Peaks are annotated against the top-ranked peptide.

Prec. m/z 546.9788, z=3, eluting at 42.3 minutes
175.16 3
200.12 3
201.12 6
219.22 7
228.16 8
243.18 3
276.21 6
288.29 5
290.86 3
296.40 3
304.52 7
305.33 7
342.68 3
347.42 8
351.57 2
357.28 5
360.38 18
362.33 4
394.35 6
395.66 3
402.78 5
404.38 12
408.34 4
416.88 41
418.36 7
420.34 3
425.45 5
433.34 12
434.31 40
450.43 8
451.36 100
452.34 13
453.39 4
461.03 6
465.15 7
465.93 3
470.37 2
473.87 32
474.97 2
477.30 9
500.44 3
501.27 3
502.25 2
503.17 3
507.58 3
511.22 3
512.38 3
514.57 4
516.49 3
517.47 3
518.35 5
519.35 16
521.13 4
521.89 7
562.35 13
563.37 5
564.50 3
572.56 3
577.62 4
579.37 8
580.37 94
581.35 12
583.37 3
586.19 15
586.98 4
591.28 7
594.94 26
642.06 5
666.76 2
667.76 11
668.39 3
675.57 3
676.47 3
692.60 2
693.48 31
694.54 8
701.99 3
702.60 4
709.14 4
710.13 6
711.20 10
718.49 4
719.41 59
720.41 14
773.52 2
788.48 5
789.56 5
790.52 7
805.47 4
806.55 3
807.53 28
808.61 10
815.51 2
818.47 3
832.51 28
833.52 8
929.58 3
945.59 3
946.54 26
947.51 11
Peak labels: b4^2+ 360.38, b1 362.33, y4^2+ 404.38, b5^2+ 416.88, y1-H2O 433.34, y1-NH3 434.31, y1 451.36, y1 isotope 452.34, b6^2+ 473.87, b2 477.30, y2-H2O 562.35, y2 580.37, y2 isotope 581.35, b3 591.28, b8^2+ 594.94, y3 693.48, y3 isotope 694.54, b4 719.41, b4 isotope 720.41, y4 807.53, y4 isotope 808.61, b5 832.51, b5 isotope 833.52, b6 946.54, b6 isotope 947.51
Match: (itraq8)-GDNQLNLEK(itraq8)
Chance of being right: 99%
Alternative assignments: none
Formula: C56[13C]14H119N19[15N]2O23; Share of listed intensity explained: 65%; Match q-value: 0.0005; Protein match: Isoleucine--tRNA ligase, cytoplasmic (Iars1, F1LS86); Order taken from the database: none

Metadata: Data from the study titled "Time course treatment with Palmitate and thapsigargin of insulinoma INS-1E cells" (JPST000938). The sample analysed here came from Rattus rattus. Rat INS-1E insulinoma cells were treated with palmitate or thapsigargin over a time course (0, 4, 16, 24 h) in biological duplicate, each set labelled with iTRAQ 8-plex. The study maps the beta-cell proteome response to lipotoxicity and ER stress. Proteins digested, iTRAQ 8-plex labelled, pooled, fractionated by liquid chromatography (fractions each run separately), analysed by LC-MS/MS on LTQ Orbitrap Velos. Conditions of this sample: material: INS-1E insulinoma cells; strain: INS-1E. The proteins had been digested by trypsin. Fragmentation by CID; spectra measured on LTQ Orbitrap Velos. Fragment m/z values are accurate only to about 0.5.